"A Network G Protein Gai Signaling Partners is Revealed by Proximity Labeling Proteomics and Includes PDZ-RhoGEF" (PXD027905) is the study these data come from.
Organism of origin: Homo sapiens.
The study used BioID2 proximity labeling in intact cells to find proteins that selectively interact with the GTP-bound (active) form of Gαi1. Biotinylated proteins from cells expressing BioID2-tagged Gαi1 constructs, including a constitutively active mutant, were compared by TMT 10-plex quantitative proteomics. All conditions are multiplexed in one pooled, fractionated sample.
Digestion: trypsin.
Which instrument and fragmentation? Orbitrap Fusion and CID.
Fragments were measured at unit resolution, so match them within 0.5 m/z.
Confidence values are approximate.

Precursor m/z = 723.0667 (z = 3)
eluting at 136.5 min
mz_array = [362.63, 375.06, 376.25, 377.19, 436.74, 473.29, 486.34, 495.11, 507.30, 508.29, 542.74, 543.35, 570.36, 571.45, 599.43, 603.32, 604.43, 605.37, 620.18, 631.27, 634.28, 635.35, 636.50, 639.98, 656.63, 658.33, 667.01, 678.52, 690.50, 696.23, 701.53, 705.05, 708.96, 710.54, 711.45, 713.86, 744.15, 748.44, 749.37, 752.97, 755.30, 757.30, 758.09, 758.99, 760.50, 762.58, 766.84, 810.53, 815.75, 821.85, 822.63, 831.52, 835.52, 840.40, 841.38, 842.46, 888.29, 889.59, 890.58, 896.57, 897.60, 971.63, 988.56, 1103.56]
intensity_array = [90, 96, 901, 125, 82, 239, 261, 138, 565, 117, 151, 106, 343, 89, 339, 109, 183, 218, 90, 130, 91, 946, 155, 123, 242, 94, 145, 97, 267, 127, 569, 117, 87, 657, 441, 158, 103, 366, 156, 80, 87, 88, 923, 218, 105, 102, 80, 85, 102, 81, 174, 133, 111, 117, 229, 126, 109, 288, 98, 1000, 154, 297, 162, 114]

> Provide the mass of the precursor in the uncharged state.
It is 2166.178 Da, since (m/z − 1.00728) × 3 gives that value.

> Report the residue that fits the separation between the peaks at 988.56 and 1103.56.
The gap is 115.00, which matches aspartate (D), residue mass 115.03.

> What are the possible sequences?
[TMT6plex]-IFTVAQVDDNSIQMK[TMT6plex], near certain, 99%

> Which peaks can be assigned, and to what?
y(1) at 376.25; y(1) 13C at 377.19; y(2) at 507.30; y(2) 13C at 508.29; y(3) at 635.35; y(3) 13C at 636.50; y(9)^2 at 639.98; b(10)^2 at 667.01; b(4) at 690.50; b(11)-18^2 at 701.53; b(11)^2 at 710.54; y(4) at 748.44; y(4) 13C at 749.37; b(12)-18^2 at 758.09; b(12)^2 at 766.84; y(5) at 835.52; b(6) at 889.59; b(6) 13C at 890.58; b(14)^2 at 896.57; b(7) at 988.56; b(8) at 1103.56